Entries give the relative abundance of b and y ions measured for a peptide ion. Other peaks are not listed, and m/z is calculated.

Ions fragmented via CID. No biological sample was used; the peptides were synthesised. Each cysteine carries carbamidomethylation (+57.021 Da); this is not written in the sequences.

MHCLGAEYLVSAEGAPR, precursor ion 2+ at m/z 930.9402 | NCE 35
Peak: 269.107 / 7 <b2>
Peak: 272.172 / 2 <y2>
Peak: 343.209 / 4 <y3>
Peak: 400.230 / 15 <y4>
Peak: 429.137 / 25 <b3>
Peak: 529.273 / 7 <y5>
Peak: 531.783 / 3 <y10++>
Peak: 538.239 / 3 <b9++>
Peak: 542.221 / 13 <b4>
Peak: 587.773 / 3 <b10++>
Peak: 599.243 / 9 <b5>
Peak: 600.310 / 12 <y6>
Peak: 631.822 / 3 <y12++>
Peak: 660.333 / 1 <y13++>
Peak: 666.807 / 3 <b12++>
Peak: 670.280 / 21 <b6>
Peak: 687.342 / 63 <y7>
Peak: 716.875 / 3 <y14++>
Peak: 731.329 / 9 <b13++>
Peak: 759.839 / 3 <b14++>
Peak: 786.410 / 29 <y8>
Peak: 796.891 / 44 <y15++>
Peak: 799.323 / 34 <b7>
Peak: 843.884 / 7 <b16++>
Peak: 865.420 / 36 <y16++>
Peak: 899.495 / 42 <y9>
Peak: 962.386 / 19 <b8>
Peak: 1062.558 / 49 <y10>
Peak: 1075.470 / 22 <b9>
Peak: 1174.538 / 52 <b10>
Peak: 1191.600 / 45 <y11>
Peak: 1261.570 / 5 <b11>
Peak: 1262.638 / 24 <y12>
Peak: 1319.659 / 100 <y13>
Peak: 1332.608 / 8 <b12>
Peak: 1432.743 / 35 <y14>
Peak: 1461.650 / 22 <b13>
Peak: 1518.672 / 5 <b14>
Peak: 1589.709 / 19 <b15>
Peak: 1592.774 / 87 <y15>

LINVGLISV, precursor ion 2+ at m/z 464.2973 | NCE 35
Peak: 205.118 / 43 <y2>
Peak: 227.175 / 3 <b2>
Peak: 318.202 / 71 <y3>
Peak: 341.218 / 8 <b3>
Peak: 431.286 / 5 <y4>
Peak: 440.287 / 24 <b4>
Peak: 488.308 / 25 <y5>
Peak: 497.308 / 6 <b5>
Peak: 587.376 / 8 <y6>
Peak: 610.392 / 100 <b6>
Peak: 701.419 / 3 <y7>
Peak: 723.476 / 73 <b7>
Peak: 810.508 / 16 <b8>

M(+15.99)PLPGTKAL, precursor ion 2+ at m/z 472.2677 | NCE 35
Peak: 203.139 / 5 <y2>
Peak: 245.095 / 26 <b2>
Peak: 293.682 / 12 <y6++>
Peak: 331.234 / 2 <y3>
Peak: 350.224 / 10 <y7++>
Peak: 358.180 / 50 <b3>
Peak: 371.202 / 1 <b7++>
Peak: 398.750 / 2 <y8++>
Peak: 406.720 / 14 <b8++>
Peak: 432.282 / 1 <y4>
Peak: 455.232 / 6 <b4>
Peak: 489.303 / 2 <y5>
Peak: 586.356 / 100 <y6>
Peak: 613.301 / 3 <b6>
Peak: 699.440 / 14 <y7>
Peak: 741.396 / 9 <b7>
Peak: 796.493 / 3 <y8>
Peak: 812.433 / 2 <b8>